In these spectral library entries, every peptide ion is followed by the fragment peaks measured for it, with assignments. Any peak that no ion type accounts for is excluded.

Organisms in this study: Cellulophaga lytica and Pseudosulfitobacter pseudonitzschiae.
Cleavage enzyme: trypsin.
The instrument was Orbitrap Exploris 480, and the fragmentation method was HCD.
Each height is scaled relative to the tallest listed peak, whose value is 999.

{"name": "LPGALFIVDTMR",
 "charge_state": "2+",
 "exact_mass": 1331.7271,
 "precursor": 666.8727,
 "msms": [[881.457, 999, "y7"], [1122.596, 604, "y10"], [734.387, 584, "y6"], [610.831, 530, "y11++ M+1"], [339.203, 524, "b4"], [610.329, 524, "y11++"], [226.119, 478, "PGA internal"], [994.537, 431, "y8"], [621.302, 363, "y5"], [311.208, 339, "a4"], [486.273, 235, "PGALF internal"], [407.208, 224, "y3"], [155.082, 166, "PG internal"], [522.235, 163, "y4"], [242.151, 161, "GAL internal"], [183.149, 151, "a2"], [1065.576, 139, "y9"], [599.353, 134, "b6"], [424.295, 126, "a5"], [1220.656, 121, "y11 M+1"], [1219.663, 119, "y11"], [175.119, 108, "y1"], [268.166, 105, "b3"], [211.144, 102, "b2"], [452.287, 96, "b5"], [571.358, 52, "a6"], [120.081, 44, "immonium F"], [601.830, 29, "y11-H2O++ M+1"], [601.328, 26, "y11-H2O++"]]}
How sure: 0.99